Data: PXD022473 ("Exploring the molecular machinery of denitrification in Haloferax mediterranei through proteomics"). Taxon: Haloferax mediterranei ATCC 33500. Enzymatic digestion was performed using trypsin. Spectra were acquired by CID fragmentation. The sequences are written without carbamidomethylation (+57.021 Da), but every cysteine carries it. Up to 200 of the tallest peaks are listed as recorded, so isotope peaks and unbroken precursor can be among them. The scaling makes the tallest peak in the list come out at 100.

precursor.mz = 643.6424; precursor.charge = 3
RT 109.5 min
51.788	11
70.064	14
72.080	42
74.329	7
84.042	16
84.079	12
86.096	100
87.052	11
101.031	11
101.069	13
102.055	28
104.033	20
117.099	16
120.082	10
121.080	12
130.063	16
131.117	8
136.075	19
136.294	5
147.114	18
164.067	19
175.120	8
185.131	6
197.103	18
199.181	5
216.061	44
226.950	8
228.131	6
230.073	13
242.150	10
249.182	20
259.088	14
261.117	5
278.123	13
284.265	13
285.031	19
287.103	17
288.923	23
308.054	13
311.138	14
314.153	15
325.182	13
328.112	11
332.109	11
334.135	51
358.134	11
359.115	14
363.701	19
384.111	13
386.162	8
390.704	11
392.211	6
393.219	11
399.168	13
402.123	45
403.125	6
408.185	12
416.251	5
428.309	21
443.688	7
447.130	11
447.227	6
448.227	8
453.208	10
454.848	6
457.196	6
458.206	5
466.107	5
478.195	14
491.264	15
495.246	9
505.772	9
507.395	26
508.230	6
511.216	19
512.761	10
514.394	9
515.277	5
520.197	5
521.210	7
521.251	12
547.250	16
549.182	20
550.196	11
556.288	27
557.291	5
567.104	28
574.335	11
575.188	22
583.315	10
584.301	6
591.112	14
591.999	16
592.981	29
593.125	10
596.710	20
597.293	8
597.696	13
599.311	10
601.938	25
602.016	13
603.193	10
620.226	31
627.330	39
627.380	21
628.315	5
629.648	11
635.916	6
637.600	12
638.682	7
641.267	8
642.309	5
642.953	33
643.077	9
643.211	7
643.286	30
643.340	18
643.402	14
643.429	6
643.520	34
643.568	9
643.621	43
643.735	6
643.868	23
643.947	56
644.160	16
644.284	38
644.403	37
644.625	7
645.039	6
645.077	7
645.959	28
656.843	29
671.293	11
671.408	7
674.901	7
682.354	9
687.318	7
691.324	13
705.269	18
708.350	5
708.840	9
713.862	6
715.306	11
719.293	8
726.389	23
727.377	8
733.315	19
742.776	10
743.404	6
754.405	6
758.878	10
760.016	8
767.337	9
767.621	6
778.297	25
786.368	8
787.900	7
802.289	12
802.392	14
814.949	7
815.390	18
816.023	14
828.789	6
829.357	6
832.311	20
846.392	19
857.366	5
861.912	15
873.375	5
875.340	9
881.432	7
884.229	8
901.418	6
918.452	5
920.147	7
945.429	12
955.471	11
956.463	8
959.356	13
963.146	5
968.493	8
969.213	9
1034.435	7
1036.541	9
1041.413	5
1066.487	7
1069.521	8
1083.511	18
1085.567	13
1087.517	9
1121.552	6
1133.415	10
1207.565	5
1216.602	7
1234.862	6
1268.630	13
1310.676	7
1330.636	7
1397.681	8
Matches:
1. (carb)-GDADFALIQNDVAYFAR (0.90)
Monoisotopic mass: 1927.9064 Da
Mass error: -0.6 ppm
Intensity explained: 21%
Backbone bonds with an ion: 13 of 16
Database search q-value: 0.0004
From protein: C4-dicarboxylate ABC transporter substrate-binding protein (imp, I3R8S8)
Taxon: Haloferax mediterranei
Neutral mass: 1927.905 Da
Fragment matches: y1+ at 175.12 | y3+ at 393.22 | y4+ at 556.29 | y5+ at 627.33 | y6+ at 726.39 | y6++ at 363.70 | y8+ at 955.47 | y9+ at 1083.51 | b2+ at 216.06 | b3+ at 287.10 | b4+ at 402.12 | b5+ at 549.18 | b6+ at 620.23 | b7+ at 733.32 | b8+ at 846.39 | y9-NH3+ at 1066.49 | y12-NH3++ at 682.35 | b4-H2O+ at 384.11 | b7-H2O+ at 715.31 | internal QND at 358.13 | imm V at 72.08 | imm L/I at 86.10 | imm F at 120.08 | imm Y at 136.08 | b4+ iso1 at 403.13 | y4+ iso1 at 557.29